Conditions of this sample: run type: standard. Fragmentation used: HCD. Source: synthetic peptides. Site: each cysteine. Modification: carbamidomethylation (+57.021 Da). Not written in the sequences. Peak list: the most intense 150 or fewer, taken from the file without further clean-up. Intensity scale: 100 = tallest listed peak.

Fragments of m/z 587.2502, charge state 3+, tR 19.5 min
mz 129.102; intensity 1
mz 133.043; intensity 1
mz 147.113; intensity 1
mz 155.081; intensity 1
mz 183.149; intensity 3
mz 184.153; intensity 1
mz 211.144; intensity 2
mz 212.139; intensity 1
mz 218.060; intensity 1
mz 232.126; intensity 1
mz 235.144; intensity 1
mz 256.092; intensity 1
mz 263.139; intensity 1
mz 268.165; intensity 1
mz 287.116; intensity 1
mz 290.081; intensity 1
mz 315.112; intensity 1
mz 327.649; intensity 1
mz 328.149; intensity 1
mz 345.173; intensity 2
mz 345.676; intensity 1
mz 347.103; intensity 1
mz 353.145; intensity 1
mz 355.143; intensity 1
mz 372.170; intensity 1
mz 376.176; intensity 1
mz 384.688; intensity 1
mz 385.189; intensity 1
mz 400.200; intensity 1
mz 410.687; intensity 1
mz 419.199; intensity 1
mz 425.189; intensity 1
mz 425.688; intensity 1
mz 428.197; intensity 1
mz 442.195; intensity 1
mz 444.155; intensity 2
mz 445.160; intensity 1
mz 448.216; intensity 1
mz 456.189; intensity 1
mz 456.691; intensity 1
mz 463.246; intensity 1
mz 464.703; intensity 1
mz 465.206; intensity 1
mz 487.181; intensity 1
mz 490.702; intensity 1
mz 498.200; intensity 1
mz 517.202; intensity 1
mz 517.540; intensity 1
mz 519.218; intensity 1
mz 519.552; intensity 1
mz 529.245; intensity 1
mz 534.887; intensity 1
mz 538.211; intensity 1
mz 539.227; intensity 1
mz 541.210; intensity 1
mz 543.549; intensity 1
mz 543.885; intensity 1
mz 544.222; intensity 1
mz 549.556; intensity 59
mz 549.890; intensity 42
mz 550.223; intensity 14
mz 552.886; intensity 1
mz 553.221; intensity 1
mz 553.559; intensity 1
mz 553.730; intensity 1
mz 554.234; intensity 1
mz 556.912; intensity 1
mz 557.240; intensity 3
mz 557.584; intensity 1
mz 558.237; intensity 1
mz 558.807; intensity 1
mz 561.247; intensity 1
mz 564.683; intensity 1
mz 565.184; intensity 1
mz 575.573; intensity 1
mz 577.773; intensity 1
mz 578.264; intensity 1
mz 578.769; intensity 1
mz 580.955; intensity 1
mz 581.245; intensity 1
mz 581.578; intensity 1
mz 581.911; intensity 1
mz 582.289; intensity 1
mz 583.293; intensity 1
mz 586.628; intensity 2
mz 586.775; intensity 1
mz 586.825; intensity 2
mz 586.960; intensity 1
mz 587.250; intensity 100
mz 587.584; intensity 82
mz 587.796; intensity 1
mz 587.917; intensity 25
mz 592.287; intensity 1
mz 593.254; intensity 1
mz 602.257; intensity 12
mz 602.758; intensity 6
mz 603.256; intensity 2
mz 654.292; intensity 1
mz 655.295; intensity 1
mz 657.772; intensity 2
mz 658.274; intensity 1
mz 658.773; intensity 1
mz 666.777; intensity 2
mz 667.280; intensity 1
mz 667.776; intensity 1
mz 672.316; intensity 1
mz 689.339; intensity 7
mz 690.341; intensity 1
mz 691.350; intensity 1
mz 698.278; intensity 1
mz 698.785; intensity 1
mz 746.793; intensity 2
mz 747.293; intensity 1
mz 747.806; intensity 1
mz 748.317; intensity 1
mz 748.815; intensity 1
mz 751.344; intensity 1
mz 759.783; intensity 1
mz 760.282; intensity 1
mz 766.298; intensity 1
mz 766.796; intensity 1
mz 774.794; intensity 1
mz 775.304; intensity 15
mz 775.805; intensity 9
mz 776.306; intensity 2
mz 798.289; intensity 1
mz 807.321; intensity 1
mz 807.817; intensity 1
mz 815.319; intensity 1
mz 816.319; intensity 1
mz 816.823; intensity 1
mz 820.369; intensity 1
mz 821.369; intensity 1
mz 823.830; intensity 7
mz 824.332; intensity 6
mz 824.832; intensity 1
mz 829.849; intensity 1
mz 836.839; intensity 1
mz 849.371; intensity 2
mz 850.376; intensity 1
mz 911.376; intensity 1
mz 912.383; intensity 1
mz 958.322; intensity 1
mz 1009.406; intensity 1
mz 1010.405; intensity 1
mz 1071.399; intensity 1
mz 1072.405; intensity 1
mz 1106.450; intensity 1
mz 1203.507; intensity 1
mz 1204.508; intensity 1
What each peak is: 147.113 (y(1) +K); 463.246 (y(3) +CR); 232.126 (y(3)^2+); 592.287 (y(4) +E); 689.339 (y(5) +P); 345.173 (y(5)^2+); 849.371 (y(6) +C); 425.189 (y(6)^2+); 1009.406 (y(7) +C); 1106.450 (y(8) +P); 553.730 (y(8)^2+); 1203.507 (y(9) +P); 602.257 (y(9)^2+); 666.777 (y(10)^2+ +E); 746.793 (y(11)^2+ +C); 498.200 (y(11)^3+); 775.304 (y(12)^2+ +G); 517.202 (y(12)^3+); 823.830 (y(13)^2+ +P); 549.556 (y(13)^3+); 211.144 (b(2) +LP); 268.165 (b(3) +G); 428.197 (b(4) +C); 557.240 (b(5) +E); 654.292 (b(6) +P); 751.344 (b(7) +P); 911.376 (b(8) +C); 1071.399 (b(9) +C); 807.321 (b(13)^2+); 129.102 (y(1)-H2O); 672.316 (y(5)-NH3); 593.254 (y(9)-H2O^2+); 657.772 (y(10)-H2O^2+); 766.298 (y(12)-H2O^2+); 766.796 (y(12)-NH3^2+); 815.319 (y(13)-NH3^2+); 539.227 (b(5)-H2O); 183.149 (a(2)); 400.200 (a(4)); 529.245 (a(5)); 581.245 (prec-H2O^3+); 581.578 (prec-NH3^3+); 587.250 (prec^3+); 155.081 (internal-PG); 218.060 (internal-GC); 290.081 (internal-CE); 315.112 (internal-PGC); 347.103 (internal-GCE); 355.143 (internal-PPC); 444.155 (internal-PGCE); 541.210 (internal-PGCEP); 133.043 (imm C(cam)); 184.153 (a(2) isotope); 345.676 (y(5)^2+ isotope); 425.688 (y(6)^2+ isotope); 445.160 (internal-PGCE isotope); 549.890 (y(13)^3+ isotope); 550.223 (y(13)^3+ 2nd isotope); 554.234 (y(8)^2+ isotope); 581.911 (prec-NH3^3+ isotope); 587.584 (prec^3+ isotope); 587.917 (prec^3+ 2nd isotope); 602.758 (y(9)^2+ isotope); 603.256 (y(9)^2+ 2nd isotope); 655.295 (b(6) isotope); 658.274 (y(10)-H2O^2+ isotope); 658.773 (y(10)-H2O^2+ 2nd isotope); 667.280 (y(10)^2+ isotope); 667.776 (y(10)^2+ 2nd isotope); 690.341 (y(5) isotope); 691.350 (y(5) 2nd isotope); 747.293 (y(11)^2+ isotope); 775.805 (y(12)^2+ isotope); 776.306 (y(12)^2+ 2nd isotope); 807.817 (b(13)^2+ isotope); 824.332 (y(13)^2+ isotope); 824.832 (y(13)^2+ 2nd isotope); 850.376 (y(6) isotope); 912.383 (b(8) isotope); 1010.405 (y(7) isotope); 1072.405 (b(9) isotope); 1204.508 (y(9) isotope)
Suggested sequence: LPGCEPPCCPECRK (secure)
Modified residues: only the fixed ones
Theoretical neutral mass: 1758.7310 Da
Precursor error: -1.3 ppm
Backbone bonds with an ion: 12 of 13
Order not fixed by the main ion series: C12-R13